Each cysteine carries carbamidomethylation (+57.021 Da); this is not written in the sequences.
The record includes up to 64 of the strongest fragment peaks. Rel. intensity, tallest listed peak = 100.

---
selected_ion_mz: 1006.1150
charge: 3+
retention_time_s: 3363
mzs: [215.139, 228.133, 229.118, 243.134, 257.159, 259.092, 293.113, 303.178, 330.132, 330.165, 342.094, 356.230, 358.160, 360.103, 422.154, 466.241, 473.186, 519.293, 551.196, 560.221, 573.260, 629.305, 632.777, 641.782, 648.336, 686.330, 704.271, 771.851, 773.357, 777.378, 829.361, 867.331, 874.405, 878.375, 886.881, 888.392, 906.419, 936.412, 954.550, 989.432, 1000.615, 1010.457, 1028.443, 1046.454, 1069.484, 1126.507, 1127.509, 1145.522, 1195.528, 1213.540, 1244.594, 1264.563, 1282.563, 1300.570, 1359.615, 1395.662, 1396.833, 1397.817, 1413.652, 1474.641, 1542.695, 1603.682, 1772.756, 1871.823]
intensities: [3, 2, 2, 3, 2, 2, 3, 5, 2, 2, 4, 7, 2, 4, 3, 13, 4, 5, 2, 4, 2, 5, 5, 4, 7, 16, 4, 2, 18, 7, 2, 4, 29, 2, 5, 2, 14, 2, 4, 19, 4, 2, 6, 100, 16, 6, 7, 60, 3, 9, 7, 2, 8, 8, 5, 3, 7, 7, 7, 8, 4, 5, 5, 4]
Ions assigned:
303.178 y2 +QR
466.241 y3 +Y
629.305 y4 +Y
686.330 y5 +G
773.357 y6 +S
874.405 y7 +T
989.432 y8 +D
1046.454 y9 +G
1145.522 y10 +V
573.260 y10^2+
1244.594 y11 +V
1359.615 y12 +D
1474.641 y13 +D
1603.682 y14 +E
257.159 b2 +KQ
356.230 b3 +V
519.293 b4 +Y
648.336 b5 +E
777.378 b6 +E
906.419 b7 +E
1069.484 b8 +Y
1126.507 b9 +G
1213.540 b10 +S
1300.570 b11 +S
1413.652 b12 +L
1542.695 b13 +E
771.851 b13^2+
829.361 b14^2+ +D
1772.756 b15 +D
886.881 b15^2+
1871.823 b16 +V
936.412 b16^2+
1028.443 y9-H2O
1127.509 y10-H2O
1195.528 b10-H2O
1282.563 b11-H2O
641.782 b11-H2O^2+
215.139 internal LE-CO
228.133 internal QV
243.134 internal LE
259.092 internal EE
293.113 internal YE
330.132 internal DDV
330.165 internal SLE
342.094 internal EDD-H2O
358.160 internal LED
360.103 internal EDD
422.154 internal YEE
473.186 internal LEDD
551.196 internal YEEE
Interpretation: KQVYEEEYGSSLEDDVVGDTSGYYQR
Confidence: near certain, 99%
Error: -0.9 ppm
Intensity explained: 90%
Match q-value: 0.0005
Source protein: Annexin A5 (ANXA5, P08758)
Protein positions: 126-151
Specificity: one end was not made by the enzyme

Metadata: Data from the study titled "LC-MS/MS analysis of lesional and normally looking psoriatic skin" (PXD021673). Species sampled: Homo sapiens. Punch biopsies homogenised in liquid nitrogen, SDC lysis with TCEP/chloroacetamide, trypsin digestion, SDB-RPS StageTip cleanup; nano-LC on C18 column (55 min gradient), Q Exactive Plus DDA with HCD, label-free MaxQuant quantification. Sample conditions: material: healthy skin; clinical group: healthy volunteer. The peptides result from digestion with trypsin. Precursors were fragmented using HCD.